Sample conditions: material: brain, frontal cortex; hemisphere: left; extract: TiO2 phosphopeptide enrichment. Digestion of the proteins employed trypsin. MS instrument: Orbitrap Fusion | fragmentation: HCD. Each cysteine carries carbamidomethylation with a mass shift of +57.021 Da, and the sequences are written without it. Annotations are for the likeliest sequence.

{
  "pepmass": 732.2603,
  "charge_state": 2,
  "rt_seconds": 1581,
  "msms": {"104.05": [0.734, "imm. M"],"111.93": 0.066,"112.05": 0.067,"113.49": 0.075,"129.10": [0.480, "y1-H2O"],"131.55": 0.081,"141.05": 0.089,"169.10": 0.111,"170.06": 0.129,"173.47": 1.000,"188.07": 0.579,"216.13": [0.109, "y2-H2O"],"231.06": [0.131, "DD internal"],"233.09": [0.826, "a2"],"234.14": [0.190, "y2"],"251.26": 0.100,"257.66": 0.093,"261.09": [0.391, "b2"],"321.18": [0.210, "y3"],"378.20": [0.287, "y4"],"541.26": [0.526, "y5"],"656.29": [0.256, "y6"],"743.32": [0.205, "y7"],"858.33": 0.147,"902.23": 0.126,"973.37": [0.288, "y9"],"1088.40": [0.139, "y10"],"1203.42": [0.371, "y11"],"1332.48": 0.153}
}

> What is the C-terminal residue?
Lysine, i.e. K.

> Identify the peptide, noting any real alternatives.
MEDDDDSDYGSSK
P(correct): 99%

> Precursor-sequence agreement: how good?
The theoretical value, m/z 732.2594, yields a relative error of +1.3 ppm.

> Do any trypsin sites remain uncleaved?
There are none.

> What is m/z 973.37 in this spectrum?
Assignment for m/z 973.37: y9, i.e. the last 9 residues (DDSDYGSSK), charge 1+.

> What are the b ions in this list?
b2.